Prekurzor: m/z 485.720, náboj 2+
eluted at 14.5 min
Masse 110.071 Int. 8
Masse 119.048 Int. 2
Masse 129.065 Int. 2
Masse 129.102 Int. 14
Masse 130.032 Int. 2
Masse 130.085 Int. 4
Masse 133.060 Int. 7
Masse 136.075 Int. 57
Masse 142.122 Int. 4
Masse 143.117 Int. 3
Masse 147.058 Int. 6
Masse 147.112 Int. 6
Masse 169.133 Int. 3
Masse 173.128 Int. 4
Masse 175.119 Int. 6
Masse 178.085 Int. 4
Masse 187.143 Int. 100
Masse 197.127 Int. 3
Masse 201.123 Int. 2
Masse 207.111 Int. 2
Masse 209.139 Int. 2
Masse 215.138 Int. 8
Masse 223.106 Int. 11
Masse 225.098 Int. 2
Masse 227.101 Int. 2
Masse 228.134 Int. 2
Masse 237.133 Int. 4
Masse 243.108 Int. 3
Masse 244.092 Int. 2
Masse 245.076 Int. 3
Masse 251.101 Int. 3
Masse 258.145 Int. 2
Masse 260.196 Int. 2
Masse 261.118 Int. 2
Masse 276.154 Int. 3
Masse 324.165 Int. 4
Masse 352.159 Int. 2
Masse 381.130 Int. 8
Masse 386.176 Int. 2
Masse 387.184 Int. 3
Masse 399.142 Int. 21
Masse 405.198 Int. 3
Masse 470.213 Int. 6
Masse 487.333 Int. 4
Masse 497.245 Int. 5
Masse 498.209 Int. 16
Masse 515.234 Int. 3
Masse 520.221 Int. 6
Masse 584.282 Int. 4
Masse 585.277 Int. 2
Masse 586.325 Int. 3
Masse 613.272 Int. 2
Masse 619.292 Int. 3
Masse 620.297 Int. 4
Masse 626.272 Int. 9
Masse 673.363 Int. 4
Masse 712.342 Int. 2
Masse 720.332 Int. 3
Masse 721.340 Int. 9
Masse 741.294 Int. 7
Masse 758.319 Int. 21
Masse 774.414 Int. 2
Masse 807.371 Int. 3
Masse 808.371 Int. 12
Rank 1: YSTVDEEK - 0.99
PTMs: none | Calculated mass: 969.4291 Da | Observed mass: 969.425 Da
Assigned peaks:
129.102: y1-H2O
130.085: y1-NH3
136.075: Imm-Y
147.112: y1
223.106: a2
251.101: b2
258.145: y2-H2O
276.154: y2
352.159: y6-NH3++
387.184: y3-H2O
405.198: y3
520.221: y4
619.292: y5
720.332: y6
807.371: y7

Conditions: enzyme=trypsin. Note that the data were acquired on Orbitrap Exploris 480 with HCD fragmentation.